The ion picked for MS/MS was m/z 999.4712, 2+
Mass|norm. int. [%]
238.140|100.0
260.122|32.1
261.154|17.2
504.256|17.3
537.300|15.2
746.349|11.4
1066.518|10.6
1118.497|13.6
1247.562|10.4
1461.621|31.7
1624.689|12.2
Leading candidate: [-17.0265]-QAAIHQNWADEVDYLNK, very strong
Chemical formula: C89H128N24O29
Monoisotopic mass: 1996.9279 Da
Matched intensity: 51%
Cleavages seen: 8 of 16
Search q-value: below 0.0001
Taxon: Saccharomyces cerevisiae
Precursor neutral mass: 1996.928 Da
Matched peaks:
mz,ion
261.154,y2
504.256,b5
537.300,y4
746.349,b7
1066.518,y9
1118.497,b10
1247.562,b11
1461.621,b13
1624.689,b14

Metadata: Biological source: Saccharomyces cerevisiae. The protease used was trypsin. Measured on Q Exactive.